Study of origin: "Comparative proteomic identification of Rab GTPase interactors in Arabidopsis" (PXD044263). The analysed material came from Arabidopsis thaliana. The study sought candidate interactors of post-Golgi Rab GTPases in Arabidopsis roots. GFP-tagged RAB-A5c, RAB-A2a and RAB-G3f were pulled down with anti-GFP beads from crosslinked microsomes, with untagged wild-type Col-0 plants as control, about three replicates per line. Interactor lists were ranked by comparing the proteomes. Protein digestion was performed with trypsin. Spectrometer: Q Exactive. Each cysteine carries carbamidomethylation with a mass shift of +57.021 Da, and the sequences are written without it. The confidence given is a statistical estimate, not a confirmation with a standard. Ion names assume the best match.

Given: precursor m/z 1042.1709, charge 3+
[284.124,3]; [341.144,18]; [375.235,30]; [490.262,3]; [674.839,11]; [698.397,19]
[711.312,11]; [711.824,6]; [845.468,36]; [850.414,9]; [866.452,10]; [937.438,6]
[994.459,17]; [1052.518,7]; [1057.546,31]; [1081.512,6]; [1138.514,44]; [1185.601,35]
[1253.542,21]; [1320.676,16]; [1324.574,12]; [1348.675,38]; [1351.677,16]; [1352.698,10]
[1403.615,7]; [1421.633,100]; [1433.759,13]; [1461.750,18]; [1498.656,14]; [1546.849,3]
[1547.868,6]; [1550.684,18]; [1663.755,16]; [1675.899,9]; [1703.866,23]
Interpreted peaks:
y3 375.235
y4 490.262
y7 850.414
y8 937.438
y9 994.459
y11 1138.514
y12 1253.542
y13 1324.574
y14 1421.633
y14++ 711.312
y15 1550.684
y16 1663.755
b5 698.397
b6 845.468
b8 1057.546
b9 1185.601
b10 1348.675
b10++ 674.839
b11 1461.750
b13 1703.866
y14-H2O 1403.615
a10 1320.676
a11 1433.759
int PAD 284.124
int PDQ 341.144
Candidate peptides:
1) LRLWEFPDQYIIEPADGSGSSCLDISR, near certain, 99%
PTMs: only the fixed ones
Monoisotopic mass: 3123.4972 Da
Intensity explained: 87%
Bonds covered: 16 of 26
Residues the ladder does not order: L1-E5, P7-D8, G17-S18, S21-L23, I25-R27